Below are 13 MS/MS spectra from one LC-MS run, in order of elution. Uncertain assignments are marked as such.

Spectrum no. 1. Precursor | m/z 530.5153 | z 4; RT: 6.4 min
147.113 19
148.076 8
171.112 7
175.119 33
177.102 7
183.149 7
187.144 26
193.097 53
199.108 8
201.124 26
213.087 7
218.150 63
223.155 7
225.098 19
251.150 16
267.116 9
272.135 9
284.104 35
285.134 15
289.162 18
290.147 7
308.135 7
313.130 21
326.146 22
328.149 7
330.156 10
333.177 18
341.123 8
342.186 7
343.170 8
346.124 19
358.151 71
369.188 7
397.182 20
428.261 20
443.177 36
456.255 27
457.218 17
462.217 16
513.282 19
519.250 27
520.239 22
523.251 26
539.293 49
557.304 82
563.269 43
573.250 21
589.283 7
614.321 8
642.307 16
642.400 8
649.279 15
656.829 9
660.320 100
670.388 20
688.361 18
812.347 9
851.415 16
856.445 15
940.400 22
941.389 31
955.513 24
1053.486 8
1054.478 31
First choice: (cam)-YHVSGLHHGPIGFPTEDAK, 55%; alternatively YH(cam)VSGLHHGPIGFPTEDAK, 15%; alternatively other, 30%
Annotation, assuming the first:
* 147.113 = y1
* 171.112 = int. GL
* 193.097 = a1
* 199.108 = int. PT
* 201.124 = y2-NH3
* 218.150 = y2
* 223.155 = int. LH-CO
* 251.150 = int. LH
* 328.149 = int. PTE
* 333.177 = y3
* 346.124 = int. TED
* 358.151 = b2
* 443.177 = int. PTED
* 457.218 = b3
* 462.217 = y4
* 523.251 = b9(2+)
* 563.269 = y5
* 642.307 = y6-H2O
* 656.829 = b12(2+)
* 660.320 = y6
* 851.415 = b7

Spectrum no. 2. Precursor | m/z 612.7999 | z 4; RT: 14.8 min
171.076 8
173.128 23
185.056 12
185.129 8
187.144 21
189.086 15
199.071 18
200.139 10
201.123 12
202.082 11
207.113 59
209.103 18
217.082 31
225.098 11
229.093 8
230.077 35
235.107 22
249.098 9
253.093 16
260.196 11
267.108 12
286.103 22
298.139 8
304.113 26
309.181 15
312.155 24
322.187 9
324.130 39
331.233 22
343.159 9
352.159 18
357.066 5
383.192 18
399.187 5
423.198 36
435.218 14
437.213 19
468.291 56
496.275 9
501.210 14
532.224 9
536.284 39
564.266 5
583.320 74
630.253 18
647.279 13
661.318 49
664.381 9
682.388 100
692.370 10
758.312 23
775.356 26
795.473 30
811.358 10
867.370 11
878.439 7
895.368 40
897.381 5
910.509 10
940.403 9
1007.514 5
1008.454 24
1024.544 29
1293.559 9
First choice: AYEHEQHISESINN(deam)IVDHAIK, 85%; alternatively AYEHEQHISESIN(deam)NIVDHAIK, 10%
Theoretical neutral mass: 2447.1717 Da
Cleavages seen: 14 of 20
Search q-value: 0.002
Source protein: Bacterial non-heme ferritin (ftnA, P52093)
Taxon: Helicobacter pylori
Annotation, assuming the first:
* 173.128 = int. IS-CO
* 185.129 = int. AI
* 189.086 = int. SE-CO
* 199.071 = int. SE-H2O
* 201.123 = int. IS
* 202.082 = int. NN(deam)-CO
* 207.113 = a2
* 209.103 = int. HA
* 217.082 = int. SE
* 225.098 = int. DH-CO
* 230.077 = int. NN(deam)
* 235.107 = b2
* 249.098 = int. EH-H2O
* 253.093 = int. DH
* 260.196 = y2
* 267.108 = int. EH
* 286.103 = int. SES-H2O
* 304.113 = int. SES
* 322.187 = int. HAI
* 324.130 = int. DHA
* 331.233 = y3
* 343.159 = int. INN(deam)
* 352.159 = int. VDH
* 423.198 = int. VDHA
* 437.213 = int. DHAI
* 468.291 = y4
* 501.210 = b4
* 532.224 = int. HEQH
* 583.320 = y5
* 630.253 = b5
* 647.279 = b11-H2O(2+)
* 664.381 = y6-H2O
* 682.388 = y6
* 758.312 = b6
* 795.473 = y7
* 867.370 = a7
* 895.368 = b7
* 910.509 = y8
* 1007.514 = y9-NH3
* 1008.454 = b8
* 1024.544 = y9
* 1293.559 = b11-H2O

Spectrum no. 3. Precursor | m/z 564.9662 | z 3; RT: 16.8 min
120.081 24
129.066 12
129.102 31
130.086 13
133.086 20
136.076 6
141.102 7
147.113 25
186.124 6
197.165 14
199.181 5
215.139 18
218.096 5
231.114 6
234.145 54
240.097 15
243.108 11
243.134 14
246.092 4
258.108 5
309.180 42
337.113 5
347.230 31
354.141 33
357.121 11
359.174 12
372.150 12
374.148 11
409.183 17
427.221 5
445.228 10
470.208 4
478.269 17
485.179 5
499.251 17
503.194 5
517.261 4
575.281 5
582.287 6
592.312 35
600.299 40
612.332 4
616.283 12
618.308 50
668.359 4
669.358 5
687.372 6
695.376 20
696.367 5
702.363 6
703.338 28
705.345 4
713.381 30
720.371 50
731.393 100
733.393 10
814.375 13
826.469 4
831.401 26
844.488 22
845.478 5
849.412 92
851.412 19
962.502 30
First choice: (cam)-KTETTLIEQNMLSK, 70%; alternatively other, 30%
Annotation:
* 129.102 = y1-H2O
* 130.086 = y1-NH3
* 147.113 = y1
* 186.124 = b1
* 215.139 = int. TL
* 218.096 = int. NM-CO
* 234.145 = y2
* 240.097 = int. EQ-H2O
* 243.108 = int. QN
* 243.134 = int. IE
* 246.092 = int. NM
* 258.108 = int. EQ
* 347.230 = y3
* 354.141 = int. EQN-H2O
* 359.174 = int. NML
* 372.150 = int. EQN
* 374.148 = int. QNM
* 445.228 = int. ETTL
* 478.269 = y4
* 499.251 = b4-H2O
* 503.194 = int. EQNM
* 517.261 = b4
* 575.281 = y5-NH3
* 592.312 = y5
* 600.299 = b5-H2O
* 618.308 = b5
* 702.363 = y6-H2O
* 703.338 = y6-NH3
* 713.381 = b6-H2O
* 720.371 = y6
* 731.393 = b6
* 826.469 = b7-H2O
* 831.401 = y7-H2O
* 849.412 = y7
* 962.502 = y8

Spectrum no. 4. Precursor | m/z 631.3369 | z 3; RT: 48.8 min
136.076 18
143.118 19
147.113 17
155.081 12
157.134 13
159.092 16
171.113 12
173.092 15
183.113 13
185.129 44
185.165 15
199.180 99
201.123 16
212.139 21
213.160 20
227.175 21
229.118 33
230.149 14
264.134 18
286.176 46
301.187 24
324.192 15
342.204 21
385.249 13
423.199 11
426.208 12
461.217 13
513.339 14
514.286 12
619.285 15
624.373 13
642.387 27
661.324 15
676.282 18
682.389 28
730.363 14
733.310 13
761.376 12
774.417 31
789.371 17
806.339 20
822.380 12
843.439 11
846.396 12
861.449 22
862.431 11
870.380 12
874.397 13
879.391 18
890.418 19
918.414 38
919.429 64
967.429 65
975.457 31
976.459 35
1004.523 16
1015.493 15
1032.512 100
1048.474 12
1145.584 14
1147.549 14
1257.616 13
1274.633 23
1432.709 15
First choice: IIDRFESNGLEVIAM(cam)K, 65%; alternatively IIDRFESNGLE(cam)VIAMK, 5%; alternatively other, 30%
Annotation, assuming the first:
* 147.113 = y1
* 199.180 = a2
* 227.175 = b2
* 324.192 = b3-H2O
* 342.204 = b3
* 774.417 = b6
* 843.439 = b7-H2O
* 861.449 = b7
* 1004.523 = a9
* 1015.493 = b9-NH3
* 1032.512 = b9
* 1145.584 = b10
* 1257.616 = b11-NH3
* 1274.633 = b11

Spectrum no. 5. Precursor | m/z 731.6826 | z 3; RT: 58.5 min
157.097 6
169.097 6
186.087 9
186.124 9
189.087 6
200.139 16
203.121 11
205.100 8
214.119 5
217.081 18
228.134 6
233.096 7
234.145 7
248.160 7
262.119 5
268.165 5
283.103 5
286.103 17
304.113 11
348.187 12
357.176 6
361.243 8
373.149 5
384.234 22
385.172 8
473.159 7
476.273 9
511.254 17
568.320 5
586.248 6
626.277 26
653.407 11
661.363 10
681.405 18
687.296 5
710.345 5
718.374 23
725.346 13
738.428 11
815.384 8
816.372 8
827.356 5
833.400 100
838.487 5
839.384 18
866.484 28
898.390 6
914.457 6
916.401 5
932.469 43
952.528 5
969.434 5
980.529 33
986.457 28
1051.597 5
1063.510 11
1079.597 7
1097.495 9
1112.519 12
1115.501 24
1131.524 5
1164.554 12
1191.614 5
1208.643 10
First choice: TDSVSNGPSALTMVN(deam)GGQDLTK, 99%
Theoretical neutral mass: 2192.0267 Da
Cleavages seen: 11 of 21
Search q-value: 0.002
Source protein: Flagellin A (flaA, P0A0S1)
Taxon: Helicobacter pylori
Annotation:
* 186.087 = int. GQ
* 189.087 = a2
* 205.100 = int. TM-CO
* 217.081 = b2
* 233.096 = int. TM
* 248.160 = y2
* 286.103 = b3-H2O
* 304.113 = b3
* 357.176 = int. QDL
* 361.243 = y3
* 385.172 = b4-H2O
* 476.273 = y4
* 586.248 = b6-H2O
* 718.374 = y7
* 815.384 = y8-H2O
* 816.372 = y8-NH3
* 827.356 = b9-H2O
* 833.400 = y8
* 898.390 = b10-H2O
* 914.457 = y9-H2O
* 916.401 = b10
* 932.469 = y9
* 1063.510 = y10
* 1112.519 = b12-H2O
* 1164.554 = y11

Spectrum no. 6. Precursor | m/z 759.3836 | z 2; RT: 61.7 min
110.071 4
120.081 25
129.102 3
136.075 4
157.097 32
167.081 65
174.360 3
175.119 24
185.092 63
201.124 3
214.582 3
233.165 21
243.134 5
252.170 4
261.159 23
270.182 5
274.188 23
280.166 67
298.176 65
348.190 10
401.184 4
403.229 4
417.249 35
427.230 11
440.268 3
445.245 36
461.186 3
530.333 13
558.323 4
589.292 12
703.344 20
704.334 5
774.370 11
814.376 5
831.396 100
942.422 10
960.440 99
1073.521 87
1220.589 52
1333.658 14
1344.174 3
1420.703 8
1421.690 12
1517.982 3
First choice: PSLFLEGANGEEVR, 99%
Theoretical neutral mass: 1516.7522 Da
Cleavages seen: 12 of 13
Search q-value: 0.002
Annotation:
* 120.081 = immonium F
* 157.097 = a2
* 167.081 = b2-H2O
* 175.119 = y1
* 185.092 = b2
* 201.124 = int. SL
* 233.165 = int. LF-CO
* 243.134 = int. LE
* 261.159 = int. LF
* 270.182 = a3
* 274.188 = y2
* 280.166 = b3-H2O
* 298.176 = b3
* 348.190 = int. SLF
* 403.229 = y3
* 417.249 = a4
* 427.230 = b4-H2O
* 445.245 = b4
* 530.333 = a5
* 558.323 = b5
* 589.292 = y5
* 703.344 = y6
* 774.370 = y7
* 814.376 = y8-NH3
* 831.396 = y8
* 942.422 = y9-H2O
* 960.440 = y9
* 1073.521 = y10
* 1220.589 = y11
* 1420.703 = y13
* 1421.690 = y13 iso1

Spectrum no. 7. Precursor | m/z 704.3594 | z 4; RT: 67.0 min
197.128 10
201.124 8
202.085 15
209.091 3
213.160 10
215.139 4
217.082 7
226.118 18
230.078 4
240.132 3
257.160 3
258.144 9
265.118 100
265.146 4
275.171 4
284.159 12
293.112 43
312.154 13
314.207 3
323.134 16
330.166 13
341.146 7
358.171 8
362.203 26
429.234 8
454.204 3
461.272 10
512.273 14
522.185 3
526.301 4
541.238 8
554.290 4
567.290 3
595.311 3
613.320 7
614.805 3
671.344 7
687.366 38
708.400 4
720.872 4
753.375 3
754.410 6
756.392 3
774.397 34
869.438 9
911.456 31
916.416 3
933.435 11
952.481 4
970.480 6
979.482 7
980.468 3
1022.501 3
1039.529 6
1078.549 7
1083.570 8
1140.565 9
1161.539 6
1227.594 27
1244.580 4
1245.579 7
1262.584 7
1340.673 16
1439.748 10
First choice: YENN(deam)KPVSIDTIVISTQHSPEVSQK, 50%; alternatively YEN(deam)NKPVSIDTIVISTQHSPEVSQK, 45%
Source protein: S-adenosylmethionine synthase (metK, P56460)
Taxon: Helicobacter pylori
Annotation, assuming the first:
* 197.128 = int. PV
* 201.124 = int. SI
* 202.085 = int. NN(deam)-CO
* 213.160 = int. IV
* 215.139 = int. TI
* 217.082 = int. DT
* 230.078 = int. NN(deam)
* 257.160 = y2-H2O
* 258.144 = y2-NH3
* 265.118 = a2
* 275.171 = y2
* 284.159 = int. PVS
* 293.112 = b2
* 312.154 = int. IDT-H2O
* 314.207 = int. TIV
* 330.166 = int. IDT
* 358.171 = int. NN(deam)K
* 362.203 = y3
* 429.234 = int. DTIV
* 454.204 = int. STQH
* 461.272 = y4
* 512.273 = int. PVSID
* 522.185 = b4
* 613.320 = int. PVSIDT
* 687.366 = y6
* 756.392 = y7-H2O
* 774.397 = y7
* 911.456 = y8
* 933.435 = b8
* 952.481 = b17(2+)
* 1140.565 = y10
* 1161.539 = b10
* 1227.594 = y11
* 1244.580 = b11-H2O
* 1262.584 = b11
* 1340.673 = y12
* 1439.748 = y13

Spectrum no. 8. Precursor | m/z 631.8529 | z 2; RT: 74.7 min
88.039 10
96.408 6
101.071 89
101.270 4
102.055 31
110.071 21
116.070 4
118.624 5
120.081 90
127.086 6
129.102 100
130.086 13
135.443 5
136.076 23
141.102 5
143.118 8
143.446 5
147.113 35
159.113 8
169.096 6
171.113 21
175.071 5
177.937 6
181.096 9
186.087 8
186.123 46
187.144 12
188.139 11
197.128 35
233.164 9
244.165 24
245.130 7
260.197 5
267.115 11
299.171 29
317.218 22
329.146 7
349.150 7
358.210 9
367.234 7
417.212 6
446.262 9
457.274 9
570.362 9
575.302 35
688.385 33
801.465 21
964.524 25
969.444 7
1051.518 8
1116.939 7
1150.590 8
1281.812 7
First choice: (cam)-QYLLIEDALK, 75%; alternatively other, 25%
Annotation:
* 88.039 = immonium D
* 101.071 = immonium Q
* 102.055 = immonium E
* 129.102 = y1-H2O
* 130.086 = y1-NH3
* 136.076 = immonium Y
* 147.113 = y1
* 186.087 = b1
* 260.197 = y2
* 349.150 = b2
* 446.262 = y4
* 801.465 = y7

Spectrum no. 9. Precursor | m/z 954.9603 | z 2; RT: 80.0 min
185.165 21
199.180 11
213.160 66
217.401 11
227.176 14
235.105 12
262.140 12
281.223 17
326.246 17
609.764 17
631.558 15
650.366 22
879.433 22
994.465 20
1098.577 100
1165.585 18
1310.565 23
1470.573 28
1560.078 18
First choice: VIILC(cam)GSGDN(deam)GGDGYALAR, 85%; alternatively other, 15%
Theoretical neutral mass: 1907.9047 Da
Cleavages seen: 7 of 18
Source protein: Bifunctional NAD(P)H-hydrate repair enzyme Nnr (nnr, P56176)
Taxon: Helicobacter pylori
Annotation:
* 185.165 = a2
* 199.180 = int. II-CO
* 213.160 = b2
* 227.176 = int. II
* 235.105 = int. YA
* 326.246 = b3
* 650.366 = y6
* 879.433 = y9
* 994.465 = y10
* 1310.565 = y14
* 1470.573 = y15

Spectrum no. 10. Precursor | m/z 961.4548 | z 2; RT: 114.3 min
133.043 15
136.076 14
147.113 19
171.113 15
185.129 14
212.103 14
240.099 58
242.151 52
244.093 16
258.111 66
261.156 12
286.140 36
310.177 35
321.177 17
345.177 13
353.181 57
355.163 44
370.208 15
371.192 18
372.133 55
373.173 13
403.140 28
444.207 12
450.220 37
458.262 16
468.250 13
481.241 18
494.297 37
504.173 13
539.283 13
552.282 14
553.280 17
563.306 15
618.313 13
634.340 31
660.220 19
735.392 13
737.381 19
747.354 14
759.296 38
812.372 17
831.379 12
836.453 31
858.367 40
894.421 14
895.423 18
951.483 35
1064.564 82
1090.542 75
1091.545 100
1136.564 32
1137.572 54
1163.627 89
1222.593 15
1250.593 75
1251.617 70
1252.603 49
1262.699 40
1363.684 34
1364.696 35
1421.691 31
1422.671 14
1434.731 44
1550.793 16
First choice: C(cam)PNC(cam)QVVIDVNEALYK, 90%
Theoretical neutral mass: 1920.9074 Da
Cleavages seen: 10 of 15
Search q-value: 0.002
Source protein: DUF2130 domain-containing protein (F7218_06250, A0A7K1P1I7)
Taxon: Helicobacter pylori
Annotation:
* 133.043 = a1
* 136.076 = immonium Y
* 147.113 = y1
* 310.177 = y2
* 372.133 = b3
* 403.140 = int. NC(cam)Q
* 494.297 = y4
* 660.220 = b5
* 737.381 = y6
* 759.296 = b6
* 836.453 = y7
* 858.367 = b7
* 951.483 = y8
* 1064.564 = y9
* 1163.627 = y10
* 1262.699 = y11
* 1550.793 = y13

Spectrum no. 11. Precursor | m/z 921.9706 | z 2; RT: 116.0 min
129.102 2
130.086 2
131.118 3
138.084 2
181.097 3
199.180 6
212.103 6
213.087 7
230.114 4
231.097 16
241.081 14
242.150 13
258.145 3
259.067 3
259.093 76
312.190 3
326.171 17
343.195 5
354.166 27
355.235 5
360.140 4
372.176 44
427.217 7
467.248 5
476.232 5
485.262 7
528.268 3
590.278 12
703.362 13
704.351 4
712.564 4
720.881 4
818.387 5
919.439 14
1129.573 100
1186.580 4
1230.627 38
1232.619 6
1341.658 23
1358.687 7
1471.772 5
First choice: EEILQTPLTN(deam)LNAEEK, 95%
Theoretical neutral mass: 1841.9258 Da
Cleavages seen: 10 of 15
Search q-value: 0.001
Source protein: Arginine--tRNA ligase (argS, A0ABD7CB66)
Taxon: Helicobacter pylori
Annotation:
* 129.102 = y1-H2O
* 130.086 = y1-NH3
* 212.103 = int. QT-H2O
* 230.114 = int. QT
* 231.097 = a2
* 241.081 = b2-H2O
* 242.150 = int. LQ
* 258.145 = y2-H2O
* 259.093 = b2
* 312.190 = int. TPL
* 343.195 = int. LQT
* 354.166 = b3-H2O
* 355.235 = int. ILQ
* 372.176 = b3
* 427.217 = int. PLTN(deam)
* 467.248 = b4-H2O
* 476.232 = y4
* 485.262 = b4
* 590.278 = y5
* 703.362 = y6
* 818.387 = y7
* 919.439 = y8
* 1129.573 = y10
* 1230.627 = y11
* 1341.658 = y12-NH3
* 1358.687 = y12
* 1471.772 = y13

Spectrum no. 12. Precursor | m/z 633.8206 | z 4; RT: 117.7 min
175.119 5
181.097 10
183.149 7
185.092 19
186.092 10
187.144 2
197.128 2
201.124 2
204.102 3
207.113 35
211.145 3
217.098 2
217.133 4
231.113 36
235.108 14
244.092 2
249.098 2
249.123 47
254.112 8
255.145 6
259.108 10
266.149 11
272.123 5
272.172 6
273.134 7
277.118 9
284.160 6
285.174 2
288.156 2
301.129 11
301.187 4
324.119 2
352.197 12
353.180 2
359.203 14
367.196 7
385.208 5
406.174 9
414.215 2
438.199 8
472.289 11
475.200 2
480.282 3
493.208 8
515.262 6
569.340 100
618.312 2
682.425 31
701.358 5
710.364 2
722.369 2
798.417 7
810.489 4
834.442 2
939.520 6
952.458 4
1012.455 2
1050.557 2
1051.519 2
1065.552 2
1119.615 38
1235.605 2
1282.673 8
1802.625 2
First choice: EFFSPSVTIHYPM(cam)EQLPLSPR, 35%; alternatively EFFSPSVTIH(cam)YPMEQLPLSPR, 25%; alternatively other, 40%
Annotation, assuming the first:
* 175.119 = y1
* 183.149 = int. LP-CO
* 185.092 = int. SP
* 201.124 = int. VT
* 207.113 = int. FS-CO
* 211.145 = int. LP
* 217.098 = int. FS-H2O
* 235.108 = int. FS
* 249.123 = a2
* 254.112 = int. SPS-H2O
* 255.145 = y2-NH3
* 259.108 = b2-H2O
* 266.149 = int. PSV-H2O
* 272.123 = int. SPS
* 272.172 = y2
* 273.134 = int. HY-CO
* 277.118 = b2
* 284.160 = int. PSV
* 285.174 = y5(2+)
* 288.156 = int. SVT
* 301.129 = int. HY
* 352.197 = int. TIH
* 359.203 = y3
* 385.208 = int. PSVT
* 406.174 = b3-H2O
* 414.215 = int. IHY
* 472.289 = y4
* 493.208 = b4-H2O
* 515.262 = int. TIHY
* 569.340 = y5
* 682.425 = y6
* 810.489 = y7
* 939.520 = y8

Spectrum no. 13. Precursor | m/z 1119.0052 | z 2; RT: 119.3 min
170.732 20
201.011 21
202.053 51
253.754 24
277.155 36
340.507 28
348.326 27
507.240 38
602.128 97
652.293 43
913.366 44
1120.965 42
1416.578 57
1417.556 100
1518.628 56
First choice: IYTEVLTSGDMITC(cam)PYC(cam)GR at M+1, 90%
Theoretical neutral mass: 2235.0010 Da
Cleavages seen: 5 of 18
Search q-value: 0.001
Annotation:
* 277.155 = b2
* 507.240 = b4
* 652.293 = y5
* 913.366 = y7
* 1416.578 = y12

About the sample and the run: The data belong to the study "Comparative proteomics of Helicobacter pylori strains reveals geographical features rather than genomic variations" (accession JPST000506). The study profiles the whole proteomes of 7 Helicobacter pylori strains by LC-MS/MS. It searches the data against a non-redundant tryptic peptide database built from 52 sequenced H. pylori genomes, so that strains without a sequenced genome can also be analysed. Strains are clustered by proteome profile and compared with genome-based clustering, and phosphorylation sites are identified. Conditions of this sample: organism: Helicobacter pylori. Cleavage enzyme: trypsin.